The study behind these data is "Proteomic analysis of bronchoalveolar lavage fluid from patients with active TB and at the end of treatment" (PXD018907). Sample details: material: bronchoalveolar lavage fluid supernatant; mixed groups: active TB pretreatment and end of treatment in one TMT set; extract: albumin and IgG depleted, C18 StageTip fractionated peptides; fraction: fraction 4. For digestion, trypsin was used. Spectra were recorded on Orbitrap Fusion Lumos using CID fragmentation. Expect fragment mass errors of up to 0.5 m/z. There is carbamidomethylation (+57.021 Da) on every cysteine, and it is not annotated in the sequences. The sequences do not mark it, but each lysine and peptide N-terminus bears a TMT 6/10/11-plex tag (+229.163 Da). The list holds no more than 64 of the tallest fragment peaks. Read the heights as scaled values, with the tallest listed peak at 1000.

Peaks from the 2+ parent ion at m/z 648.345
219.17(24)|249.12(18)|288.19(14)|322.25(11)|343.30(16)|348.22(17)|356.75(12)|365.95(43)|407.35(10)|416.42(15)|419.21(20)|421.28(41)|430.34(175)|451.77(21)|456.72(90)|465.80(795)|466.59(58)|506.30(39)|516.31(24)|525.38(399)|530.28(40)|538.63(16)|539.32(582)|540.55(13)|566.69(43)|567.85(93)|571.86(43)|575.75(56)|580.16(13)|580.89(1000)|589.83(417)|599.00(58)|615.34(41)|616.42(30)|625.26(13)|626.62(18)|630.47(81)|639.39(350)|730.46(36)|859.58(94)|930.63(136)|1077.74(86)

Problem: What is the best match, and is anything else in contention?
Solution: LYHSEAFTV
Conf.: 0.99

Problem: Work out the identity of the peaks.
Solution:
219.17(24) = y2|249.12(18) = n/a|288.19(14) = n/a|322.25(11) = n/a|343.30(16) = n/a|348.22(17) = n/a|356.75(12) = n/a|365.95(43) = b4^2|407.35(10) = n/a|416.42(15) = n/a|419.21(20) = y4-H2O|421.28(41) = n/a|430.34(175) = b5^2|451.77(21) = n/a|456.72(90) = n/a|465.80(795) = b6^2|466.59(58) = n/a|506.30(39) = b2|516.31(24) = n/a|525.38(399) = n/a|530.28(40) = n/a|538.63(16) = n/a|539.32(582) = b7^2|540.55(13) = n/a|566.69(43) = n/a|567.85(93) = n/a|571.86(43) = n/a|575.75(56) = n/a|580.16(13) = n/a|580.89(1000) = n/a|589.83(417) = b8^2|599.00(58) = n/a|615.34(41) = a3|616.42(30) = n/a|625.26(13) = n/a|626.62(18) = n/a|630.47(81) = n/a|639.39(350) = precursor-H2O^2|730.46(36) = b4|859.58(94) = b5|930.63(136) = b6|1077.74(86) = b7

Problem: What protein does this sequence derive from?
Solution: Alpha-1-antitrypsin (SERPINA1, P01009), residues 161 to 169.